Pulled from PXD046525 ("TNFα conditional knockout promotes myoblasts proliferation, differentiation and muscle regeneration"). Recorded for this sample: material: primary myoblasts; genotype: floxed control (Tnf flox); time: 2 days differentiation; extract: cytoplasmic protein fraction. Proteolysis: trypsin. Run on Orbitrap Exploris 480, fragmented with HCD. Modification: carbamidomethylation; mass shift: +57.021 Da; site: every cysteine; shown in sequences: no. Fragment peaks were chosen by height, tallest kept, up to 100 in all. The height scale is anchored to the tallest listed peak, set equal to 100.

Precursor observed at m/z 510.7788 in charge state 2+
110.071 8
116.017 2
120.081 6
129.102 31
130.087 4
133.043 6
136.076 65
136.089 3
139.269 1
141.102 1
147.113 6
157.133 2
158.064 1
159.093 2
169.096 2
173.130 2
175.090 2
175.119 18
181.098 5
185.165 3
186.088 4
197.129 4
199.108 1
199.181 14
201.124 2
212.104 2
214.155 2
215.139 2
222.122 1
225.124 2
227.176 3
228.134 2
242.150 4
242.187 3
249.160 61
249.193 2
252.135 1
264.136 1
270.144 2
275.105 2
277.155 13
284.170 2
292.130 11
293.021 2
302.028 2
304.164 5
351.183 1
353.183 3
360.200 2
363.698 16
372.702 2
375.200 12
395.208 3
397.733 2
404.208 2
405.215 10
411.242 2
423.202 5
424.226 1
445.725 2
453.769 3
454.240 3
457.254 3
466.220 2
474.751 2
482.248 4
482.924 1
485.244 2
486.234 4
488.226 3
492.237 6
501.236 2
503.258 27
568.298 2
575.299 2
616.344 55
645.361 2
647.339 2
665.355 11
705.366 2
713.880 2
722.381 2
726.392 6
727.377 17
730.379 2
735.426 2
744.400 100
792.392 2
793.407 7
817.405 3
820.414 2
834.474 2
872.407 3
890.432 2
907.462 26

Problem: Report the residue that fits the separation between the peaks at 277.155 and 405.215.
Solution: Spacing 128.060 -> glutamine (Q), residue mass 128.059.

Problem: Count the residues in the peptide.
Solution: Residue count: 8.

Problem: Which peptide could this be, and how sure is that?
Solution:
1. LYQLQAER 0.99

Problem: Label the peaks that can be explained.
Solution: 136.076 Y immonium, 175.119 y1, 214.155 internal QL-CO, 242.150 internal QL, 249.160 a2, 252.135 y4++, 264.136 internal YQ-CO, 277.155 b2, 292.130 internal YQ, 304.164 y2, 363.698 y6-H2O++, 372.702 y6++, 375.200 y3, 405.215 b3, 445.725 y7-NH3++, 454.240 y7++, 485.244 y4-H2O, 486.234 y4-NH3, 503.258 y4, 616.344 y5, 726.392 y6-H2O, 727.377 y6-NH3, 744.400 y6, 890.432 y7-NH3, 907.462 y7

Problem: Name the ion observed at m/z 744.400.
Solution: The signal at m/z 744.400 corresponds to y6, namely the last 6 residues (QLQAER), charge 1+.

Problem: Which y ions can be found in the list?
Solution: y1, y2, y3, y4, y5, y6 and y7.

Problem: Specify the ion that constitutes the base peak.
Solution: The ion y6 gives the peak at m/z 744.400; it corresponds to the last 6 residues (QLQAER), charge 1+.